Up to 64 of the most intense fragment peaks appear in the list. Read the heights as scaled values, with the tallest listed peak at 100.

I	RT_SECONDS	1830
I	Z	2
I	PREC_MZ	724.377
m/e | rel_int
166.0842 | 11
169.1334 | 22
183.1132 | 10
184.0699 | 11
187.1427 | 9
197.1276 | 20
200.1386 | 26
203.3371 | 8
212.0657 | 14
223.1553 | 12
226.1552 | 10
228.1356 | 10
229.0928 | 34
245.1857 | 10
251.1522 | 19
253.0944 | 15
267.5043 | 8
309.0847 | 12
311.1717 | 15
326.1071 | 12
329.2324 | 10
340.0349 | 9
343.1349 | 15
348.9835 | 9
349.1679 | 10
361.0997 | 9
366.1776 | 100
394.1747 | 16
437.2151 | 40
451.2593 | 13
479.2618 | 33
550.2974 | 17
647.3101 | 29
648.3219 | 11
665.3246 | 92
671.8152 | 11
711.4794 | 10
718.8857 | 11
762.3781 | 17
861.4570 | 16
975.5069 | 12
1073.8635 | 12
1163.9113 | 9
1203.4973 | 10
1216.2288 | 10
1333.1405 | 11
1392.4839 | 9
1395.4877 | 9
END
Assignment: LDHLADPVNNNIL, probability 99%
Mods: none; Monoisotopic mass: 1446.7467 Da; Matched intensity: 43%; Cleavages seen: 6 of 12; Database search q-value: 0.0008; Order not fixed by the main ion series: L1-H3, V8-N11
What each peak is: 245.19 y2; 311.17 int PVN; 343.13 int NNN; 366.18 b3; 437.22 int DHLA; 479.26 b4; 550.30 b5; 647.31 b6-18; 665.32 b6; 762.38 b7

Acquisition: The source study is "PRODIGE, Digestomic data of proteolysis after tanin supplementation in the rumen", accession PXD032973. Species: Medicago x varia. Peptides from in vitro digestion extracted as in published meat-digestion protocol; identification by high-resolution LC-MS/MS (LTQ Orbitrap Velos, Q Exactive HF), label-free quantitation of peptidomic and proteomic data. There was no protease digestion in this experiment.